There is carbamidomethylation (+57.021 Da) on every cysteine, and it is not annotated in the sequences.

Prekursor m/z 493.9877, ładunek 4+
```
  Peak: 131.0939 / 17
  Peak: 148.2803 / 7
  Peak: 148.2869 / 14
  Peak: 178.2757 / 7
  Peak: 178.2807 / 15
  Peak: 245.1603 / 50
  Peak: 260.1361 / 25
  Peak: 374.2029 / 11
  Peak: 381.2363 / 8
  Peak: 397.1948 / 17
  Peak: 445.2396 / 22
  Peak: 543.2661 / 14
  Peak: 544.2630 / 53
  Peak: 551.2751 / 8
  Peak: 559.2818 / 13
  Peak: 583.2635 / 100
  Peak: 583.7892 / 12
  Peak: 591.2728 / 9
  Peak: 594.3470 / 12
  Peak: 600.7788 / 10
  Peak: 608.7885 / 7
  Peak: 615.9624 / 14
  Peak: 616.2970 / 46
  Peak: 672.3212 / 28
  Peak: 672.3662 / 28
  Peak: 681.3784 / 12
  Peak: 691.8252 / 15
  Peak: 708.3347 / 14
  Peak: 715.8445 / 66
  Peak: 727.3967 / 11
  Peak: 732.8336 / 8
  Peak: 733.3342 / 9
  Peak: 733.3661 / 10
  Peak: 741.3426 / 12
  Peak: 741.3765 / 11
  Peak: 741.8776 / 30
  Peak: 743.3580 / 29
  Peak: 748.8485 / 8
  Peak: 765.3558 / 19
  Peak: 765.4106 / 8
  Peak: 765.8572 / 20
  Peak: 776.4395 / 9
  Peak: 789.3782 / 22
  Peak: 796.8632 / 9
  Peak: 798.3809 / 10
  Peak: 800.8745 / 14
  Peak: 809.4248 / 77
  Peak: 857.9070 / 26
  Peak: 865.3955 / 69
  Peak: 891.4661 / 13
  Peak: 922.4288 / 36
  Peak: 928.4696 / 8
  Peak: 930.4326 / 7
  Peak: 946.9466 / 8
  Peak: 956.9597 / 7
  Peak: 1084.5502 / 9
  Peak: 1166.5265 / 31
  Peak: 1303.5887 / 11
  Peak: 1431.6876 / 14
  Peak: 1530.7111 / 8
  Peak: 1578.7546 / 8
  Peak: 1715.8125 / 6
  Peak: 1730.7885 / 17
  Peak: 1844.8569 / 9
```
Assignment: VQEANIHQFM[+15.9949]AQFHEK - 0.99
Formula: C87H129N25O26S
Theoretical neutral mass: 1971.9261 Da
Bonds covered: 13 of 15
Source protein: Ubiquitin conjugation factor E4 A (Ube4a, E9Q735)
Residues: 365-380
Residues the ladder does not order: V1-Q2, Q8-F9
Identified fragments: 583.2635 (z9++) | 809.4248 (c7) | 865.3955 (z14++) | 715.8445 (c12++) | 544.2630 (z4) | 245.1603 (c2) | 616.2970 (c10++) | 922.4288 (c15++) | 1166.5265 (z9+H) | 743.3580 (z6) | 672.3662 (c6) | 672.3212 (z5) | 857.9070 (c14++) | 260.1361 (z2) | 445.2396 (c4) | 789.3782 (c13++) | 765.8572 (z12++ isotope) | 765.3558 (z12++) | 131.0939 (z1) | 397.1948 (z3) | 1730.7885 (z14+H) | 708.3347 (z11++) | 800.8745 (z13++) | 1431.6876 (y11) | 559.2818 (c5) | 1303.5887 (z10+H) | 374.2029 (c3) | 1084.5502 (c9) | 1530.7111 (z12+H)

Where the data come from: The biological material was derived from Mus musculus. Conditions of this sample: material: hippocampal synaptosomes; treatment: DSSO cross-linking. Cleavage enzyme: trypsin. Fragmentation was carried out by ETD, with LTQ Orbitrap as the instrument.